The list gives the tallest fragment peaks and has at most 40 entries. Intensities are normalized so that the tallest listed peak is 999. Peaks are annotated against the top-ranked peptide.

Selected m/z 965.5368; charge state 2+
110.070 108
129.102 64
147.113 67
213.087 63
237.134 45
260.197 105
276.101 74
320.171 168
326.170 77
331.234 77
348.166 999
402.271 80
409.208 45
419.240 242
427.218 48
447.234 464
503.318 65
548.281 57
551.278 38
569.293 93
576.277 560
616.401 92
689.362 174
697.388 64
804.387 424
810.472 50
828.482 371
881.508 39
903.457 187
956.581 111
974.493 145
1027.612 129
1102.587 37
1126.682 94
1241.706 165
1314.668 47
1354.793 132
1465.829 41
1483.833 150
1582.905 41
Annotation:
147.11,y1 +K
260.20,y2 +L
331.23,y3 +A
402.27,y4 +A
503.32,y5 +T
616.40,y6 +L
828.48,y8 +PD
956.58,y9 +K
1027.61,y10 +A
1126.68,y11 +V
1241.71,y12 +D
1354.79,y13 +L
1483.83,y14 +E
1582.91,y15 +V
348.17,b3 +[Gln->pyro-Glu]-QVH
447.23,b4 +V
576.28,b5 +E
689.36,b6 +L
804.39,b7 +D
903.46,b8 +V
974.49,b9 +A
1102.59,b10 +K
1314.67,b12 +PD
129.10,y1-18
810.47,y8-18
1465.83,y14-18
320.17,a3
419.24,a4
548.28,a5
213.09,int. PD
237.13,int. VH
326.17,int. PDL
427.22,int. PDLT
569.29,int. PDLTAA
110.07,immonium H
Shortlist:
#1 [Gln->pyro-Glu]-QVHVELDVAKPDLTAALK [very strong]
Modifications: cyclisation to pyroglutamate on the N-terminus; Theoretical neutral mass: 1929.0571 Da; Source protein: Glial fibrillary acidic protein (GFAP, P14136); Measured neutral mass: 1929.059 Da; Residues whose order the peaks leave open: Q1-H3, P11-D12

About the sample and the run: Organism(s): Homo sapiens. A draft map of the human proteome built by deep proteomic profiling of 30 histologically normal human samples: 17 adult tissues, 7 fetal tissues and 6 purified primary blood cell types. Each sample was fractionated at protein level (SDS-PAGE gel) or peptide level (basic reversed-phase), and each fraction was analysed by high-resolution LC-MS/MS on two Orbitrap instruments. Fragmentation was done with HCD.